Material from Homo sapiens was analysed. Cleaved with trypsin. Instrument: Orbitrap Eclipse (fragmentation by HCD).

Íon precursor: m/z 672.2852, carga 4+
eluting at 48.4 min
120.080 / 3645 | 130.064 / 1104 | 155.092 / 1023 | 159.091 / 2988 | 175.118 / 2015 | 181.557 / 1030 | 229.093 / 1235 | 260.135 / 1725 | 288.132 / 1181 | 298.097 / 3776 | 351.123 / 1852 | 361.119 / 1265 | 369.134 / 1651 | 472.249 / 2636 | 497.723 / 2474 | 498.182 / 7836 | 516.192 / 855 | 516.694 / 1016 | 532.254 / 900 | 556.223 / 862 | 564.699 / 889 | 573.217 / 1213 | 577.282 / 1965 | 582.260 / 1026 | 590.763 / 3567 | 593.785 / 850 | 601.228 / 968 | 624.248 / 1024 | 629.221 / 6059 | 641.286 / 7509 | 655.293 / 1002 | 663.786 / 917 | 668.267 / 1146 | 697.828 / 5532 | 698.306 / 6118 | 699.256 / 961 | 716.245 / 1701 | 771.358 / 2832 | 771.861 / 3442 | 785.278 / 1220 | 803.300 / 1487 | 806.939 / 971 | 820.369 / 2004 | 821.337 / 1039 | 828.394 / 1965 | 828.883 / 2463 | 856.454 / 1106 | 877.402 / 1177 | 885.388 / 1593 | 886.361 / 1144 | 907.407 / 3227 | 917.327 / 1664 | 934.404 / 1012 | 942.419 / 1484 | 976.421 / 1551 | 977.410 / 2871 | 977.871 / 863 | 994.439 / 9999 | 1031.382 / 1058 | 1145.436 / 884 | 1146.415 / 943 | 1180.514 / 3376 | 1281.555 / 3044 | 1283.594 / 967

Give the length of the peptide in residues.
A total of 22 residues.

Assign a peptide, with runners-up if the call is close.
HC[Carbamidomethyl]AEMSSNNNFLTWSSNEC[Carbamidomethyl]NKR (very high, 99%)

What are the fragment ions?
{"120.08": "F immonium", "159.09": "W immonium", "175.12": "y1", "229.09": "int. NN", "288.13": "int. TW", "298.10": "b2", "351.12": "b3-H2O", "361.12": "int. C[Carbamidomethyl]AE", "369.13": "b3", "497.72": "y8++", "498.18": "b4", "516.19": "b9++", "516.69": "b9++ M+1", "564.70": "b10-NH3++", "573.22": "b10++", "577.28": "y4", "590.76": "y9++", "629.22": "b5", "641.29": "y10++", "697.83": "y11++", "716.25": "b6", "771.36": "y12++", "771.86": "y12++ M+1", "785.28": "b7-H2O", "820.37": "y6", "828.39": "y13++", "885.39": "y14++", "907.41": "y7", "917.33": "b8", "942.42": "y15++", "976.42": "y8-H2O", "977.41": "y8-NH3", "994.44": "y8", "1031.38": "b9", "1180.51": "y9", "1281.56": "y10"}

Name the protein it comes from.
Regenerating islet-derived protein 4 (REG4, Q9BYZ8), residues 128 to 149.

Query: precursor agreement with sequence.
That is an error of -0.1 ppm, since the calculated m/z is 672.2852.

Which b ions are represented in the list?
b2, b3, b4, b5, b6, b8, b9 and b10.